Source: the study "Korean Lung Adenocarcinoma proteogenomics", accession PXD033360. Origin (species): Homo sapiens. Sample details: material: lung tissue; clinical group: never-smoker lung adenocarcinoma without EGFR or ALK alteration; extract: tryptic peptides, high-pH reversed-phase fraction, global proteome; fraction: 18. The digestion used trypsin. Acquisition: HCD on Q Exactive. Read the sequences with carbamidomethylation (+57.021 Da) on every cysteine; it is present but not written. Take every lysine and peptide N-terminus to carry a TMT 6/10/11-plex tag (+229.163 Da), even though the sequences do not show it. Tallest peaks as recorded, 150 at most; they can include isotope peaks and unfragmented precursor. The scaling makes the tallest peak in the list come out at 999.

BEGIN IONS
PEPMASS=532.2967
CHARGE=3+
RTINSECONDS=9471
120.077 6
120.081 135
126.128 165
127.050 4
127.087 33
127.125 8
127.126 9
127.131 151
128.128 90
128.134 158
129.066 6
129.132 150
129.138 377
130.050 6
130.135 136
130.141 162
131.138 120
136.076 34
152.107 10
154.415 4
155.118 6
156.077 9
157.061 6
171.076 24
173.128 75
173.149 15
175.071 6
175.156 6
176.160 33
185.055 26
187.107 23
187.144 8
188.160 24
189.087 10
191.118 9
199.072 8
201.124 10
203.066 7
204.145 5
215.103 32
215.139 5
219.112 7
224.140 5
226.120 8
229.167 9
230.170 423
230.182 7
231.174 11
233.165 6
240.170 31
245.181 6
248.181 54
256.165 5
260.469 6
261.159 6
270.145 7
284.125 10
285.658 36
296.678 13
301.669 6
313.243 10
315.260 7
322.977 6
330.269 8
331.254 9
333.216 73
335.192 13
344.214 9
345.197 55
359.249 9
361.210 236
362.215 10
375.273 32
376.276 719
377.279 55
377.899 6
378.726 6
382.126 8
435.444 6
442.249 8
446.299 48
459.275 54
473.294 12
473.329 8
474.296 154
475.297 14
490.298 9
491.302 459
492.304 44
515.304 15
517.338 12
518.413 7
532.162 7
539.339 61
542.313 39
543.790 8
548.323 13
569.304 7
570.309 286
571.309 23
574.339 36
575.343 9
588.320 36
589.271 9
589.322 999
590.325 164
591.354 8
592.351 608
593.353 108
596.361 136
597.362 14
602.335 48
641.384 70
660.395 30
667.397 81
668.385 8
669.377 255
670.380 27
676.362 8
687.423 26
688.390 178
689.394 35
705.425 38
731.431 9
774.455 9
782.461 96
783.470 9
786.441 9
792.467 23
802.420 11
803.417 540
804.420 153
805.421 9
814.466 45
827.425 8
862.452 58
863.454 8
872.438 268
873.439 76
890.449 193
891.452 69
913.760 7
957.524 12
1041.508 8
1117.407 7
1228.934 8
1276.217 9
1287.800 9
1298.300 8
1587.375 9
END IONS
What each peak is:
* 376.276 = y1
* 491.302 = y2
* 592.351 = y3
* 296.678 = y3(2+)
* 792.467 = y5
* 361.210 = b1
* 474.296 = b2
* 589.322 = b3
* 688.390 = b4
* 803.417 = b5
* 890.449 = b6
* 359.249 = y1-NH3
* 473.294 = y2-H2O
* 574.339 = y3-H2O
* 687.423 = y4-H2O
* 344.214 = y4-H2O(2+)
* 774.455 = y5-H2O
* 872.438 = b6-H2O
* 333.216 = a1
* 446.299 = a2
* 660.395 = a4
* 862.452 = a6
* 173.128 = internal-SL-CO
* 175.071 = internal-DS-CO
* 185.055 = internal-DS-H2O
* 187.107 = internal-DV-CO
* 187.144 = internal-LT-CO
* 201.124 = internal-SL
* 203.066 = internal-DS
* 215.103 = internal-DV
* 215.139 = internal-LT
* 230.170 = tag ion
* 126.128 = reporter ion
* 127.125 = reporter ion
* 127.126 = reporter ion
* 127.131 = reporter ion
* 128.128 = reporter ion
* 128.134 = reporter ion
* 129.132 = reporter ion
* 129.138 = reporter ion
* 130.135 = reporter ion
* 130.141 = reporter ion
* 131.138 = reporter ion
* 231.174 = tag ion+i
* 362.215 = b1+i
* 377.279 = y1+i
* 475.297 = b2+i
* 492.304 = y2+i
* 575.343 = y3-H2O+i
* 590.325 = b3+i
* 593.353 = y3+i
* 689.394 = b4+i
* 804.420 = b5+i
* 805.421 = b5+2i
* 863.454 = a6+i
* 873.439 = b6-H2O+i
* 891.452 = b6+i
Peptide: MIDVDSLTDK [high]
Mods: only the fixed ones | Molecular formula: C63[13C]8H121N13[15N]2O23S | Matched intensity: 77% | From protein: Xaa-Pro aminopeptidase 1 (XPNPEP1, Q9NQW7) | Neutral mass: 1593.868 Da | Order taken from the database: none